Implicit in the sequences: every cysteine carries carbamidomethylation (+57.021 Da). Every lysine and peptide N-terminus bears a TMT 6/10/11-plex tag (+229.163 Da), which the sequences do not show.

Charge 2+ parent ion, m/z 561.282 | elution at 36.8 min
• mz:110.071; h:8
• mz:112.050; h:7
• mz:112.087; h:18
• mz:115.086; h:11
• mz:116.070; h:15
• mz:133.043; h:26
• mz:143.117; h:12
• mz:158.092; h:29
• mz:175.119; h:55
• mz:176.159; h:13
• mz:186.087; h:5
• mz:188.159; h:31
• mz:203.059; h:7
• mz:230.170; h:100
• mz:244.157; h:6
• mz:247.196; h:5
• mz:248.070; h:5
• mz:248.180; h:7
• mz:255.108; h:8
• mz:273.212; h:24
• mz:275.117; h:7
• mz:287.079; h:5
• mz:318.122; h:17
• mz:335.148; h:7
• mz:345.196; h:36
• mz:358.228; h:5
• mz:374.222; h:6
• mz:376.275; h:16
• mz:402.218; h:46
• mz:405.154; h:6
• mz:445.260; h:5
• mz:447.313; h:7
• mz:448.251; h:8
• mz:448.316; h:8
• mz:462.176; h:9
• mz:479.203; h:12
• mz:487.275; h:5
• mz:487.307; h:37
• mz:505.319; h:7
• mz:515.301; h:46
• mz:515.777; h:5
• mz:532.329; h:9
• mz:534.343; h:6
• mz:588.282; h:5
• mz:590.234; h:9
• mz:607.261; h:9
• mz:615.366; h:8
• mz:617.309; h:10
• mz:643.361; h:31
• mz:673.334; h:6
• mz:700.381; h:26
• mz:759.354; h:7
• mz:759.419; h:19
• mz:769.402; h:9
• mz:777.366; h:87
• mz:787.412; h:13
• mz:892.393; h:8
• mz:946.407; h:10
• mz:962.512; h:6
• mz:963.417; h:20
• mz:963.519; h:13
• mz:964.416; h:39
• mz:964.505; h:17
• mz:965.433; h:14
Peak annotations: 230.170 (cleaved tag), 777.366 (y7), 175.119 (y1), 515.301 (b3), 402.218 (b2), 487.307 (a3), 345.196 (b1), 643.361 (b4), 158.092 (y1-17), 133.043 (imm C(cam)), 700.381 (b5), 759.419 (a6), 112.087 (imm R-17), 318.122 (y2-17), 787.412 (b6), 479.203 (y4), 462.176 (y4-17), 607.261 (y5), 590.234 (y5-17), 769.402 (b6-18), 615.366 (a4), 335.148 (y2), 759.354 (y7-18), 405.154 (y3-17), 374.222 (a2), 248.070 (int SC), 186.087 (int QG)
Matches: {"DGIQGSCR": "99%"}
Mods: only the fixed ones; Elemental formula: C41[13C]4H77N14[15N]O16S; Calculated mass: 1120.5498 Da; Bond coverage: 7 of 7; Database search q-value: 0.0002; Source protein: General transcription factor 3C polypeptide 1 (GTF3C1, Q12789); Protein positions: 108-115; Order not shown by the fragments: none

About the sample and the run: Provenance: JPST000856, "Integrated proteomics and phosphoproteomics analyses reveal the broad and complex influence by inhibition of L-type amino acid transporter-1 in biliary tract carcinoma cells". The sample under study is from Homo sapiens. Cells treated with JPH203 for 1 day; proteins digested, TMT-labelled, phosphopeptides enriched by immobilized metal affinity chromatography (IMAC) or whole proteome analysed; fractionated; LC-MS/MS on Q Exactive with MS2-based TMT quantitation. Sample conditions: strain: KKU-213; material: biliary tract cancer cells; extract: whole proteome. Peptides were generated by digestion with trypsin. The mass spectrometer was Q Exactive.